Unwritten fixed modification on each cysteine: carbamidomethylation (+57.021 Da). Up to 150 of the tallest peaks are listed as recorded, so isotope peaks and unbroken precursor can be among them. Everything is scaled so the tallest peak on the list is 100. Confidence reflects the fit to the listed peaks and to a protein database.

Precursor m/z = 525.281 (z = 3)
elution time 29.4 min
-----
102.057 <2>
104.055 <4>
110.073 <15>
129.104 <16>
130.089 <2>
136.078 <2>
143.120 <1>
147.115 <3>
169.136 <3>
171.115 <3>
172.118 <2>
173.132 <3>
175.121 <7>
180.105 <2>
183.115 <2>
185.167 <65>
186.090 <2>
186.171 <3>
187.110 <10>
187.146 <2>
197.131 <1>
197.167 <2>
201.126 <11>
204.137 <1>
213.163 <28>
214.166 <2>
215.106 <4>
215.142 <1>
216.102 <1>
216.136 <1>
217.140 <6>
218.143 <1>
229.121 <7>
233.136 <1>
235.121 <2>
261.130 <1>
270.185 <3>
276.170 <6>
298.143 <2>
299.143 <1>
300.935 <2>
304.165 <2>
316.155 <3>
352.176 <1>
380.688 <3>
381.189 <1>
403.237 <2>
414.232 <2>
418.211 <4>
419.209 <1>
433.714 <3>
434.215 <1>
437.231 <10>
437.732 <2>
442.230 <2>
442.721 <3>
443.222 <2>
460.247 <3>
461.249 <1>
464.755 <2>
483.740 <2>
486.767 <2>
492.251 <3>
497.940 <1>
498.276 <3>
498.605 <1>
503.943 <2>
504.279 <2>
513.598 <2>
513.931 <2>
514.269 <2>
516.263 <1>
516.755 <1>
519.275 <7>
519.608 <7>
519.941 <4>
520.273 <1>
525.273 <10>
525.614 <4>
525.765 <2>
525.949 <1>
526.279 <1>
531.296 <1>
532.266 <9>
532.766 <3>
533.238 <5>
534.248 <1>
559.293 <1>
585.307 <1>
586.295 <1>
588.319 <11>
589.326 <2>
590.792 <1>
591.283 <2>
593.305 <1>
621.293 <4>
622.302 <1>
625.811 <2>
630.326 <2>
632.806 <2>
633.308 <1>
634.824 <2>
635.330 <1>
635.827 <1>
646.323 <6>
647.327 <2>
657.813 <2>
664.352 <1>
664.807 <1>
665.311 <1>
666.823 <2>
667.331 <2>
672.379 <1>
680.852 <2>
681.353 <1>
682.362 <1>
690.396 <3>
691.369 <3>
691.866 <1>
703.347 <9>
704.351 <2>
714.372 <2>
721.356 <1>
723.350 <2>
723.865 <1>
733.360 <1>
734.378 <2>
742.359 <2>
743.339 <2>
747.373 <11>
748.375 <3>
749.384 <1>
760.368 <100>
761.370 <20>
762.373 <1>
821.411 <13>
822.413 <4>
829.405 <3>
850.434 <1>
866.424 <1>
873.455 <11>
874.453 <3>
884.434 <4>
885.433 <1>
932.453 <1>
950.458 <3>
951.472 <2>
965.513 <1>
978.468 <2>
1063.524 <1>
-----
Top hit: KLM[+15.9949]STIHTIDNER (prob. 99%)
Molecular formula: C65H112N20O23S
Monoisotopic mass: 1572.7930 Da
Explained intensity: 19%
Cleavages seen: 9 of 12
Observed mass: 1572.821 Da
Peak identities:
110.073 → imm(H)
747.373 → y6
519.275 → precursor-H2O 3+
519.608 → precursor-H2O 3+ isotope
175.121 → y1
646.323 → y5
533.238 → y4
418.211 → y3
104.055 → imm(M)
519.941 → precursor-H2O 3+ 2nd isotope
884.434 → y7
748.375 → y6 isotope
442.721 → y7 2+
690.396 → b6
433.714 → y7-H2O 2+
634.824 → y11-CH4SO 2+
414.232 → b7 2+
647.327 → y5 isotope
304.165 → y2
666.823 → y11 2+
667.331 → y11 2+ isotope
503.943 → precursor-CH4SO 3+
443.222 → y7 2+ isotope
102.057 → imm(E)
464.755 → b8 2+
504.279 → precursor-CH4SO 3+ isotope
657.813 → y11-H2O 2+
885.433 → y7 isotope
434.215 → y7-H2O 2+ isotope
520.273 → precursor-H2O 3+ 3rd isotope
866.424 → y7-H2O
672.379 → b6-H2O
635.330 → y11-CH4SO 2+ isotope
559.293 → b5-H2O
635.827 → y11-CH4SO 2+ 2nd isotope
749.384 → y6 2nd isotope
593.305 → y10 2+

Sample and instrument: Sample conditions: material: bacterial cells; medium: meat simulation medium; time: exponential growth phase. The peptides result from digestion with trypsin. Measured on Q Exactive HF-X (HCD).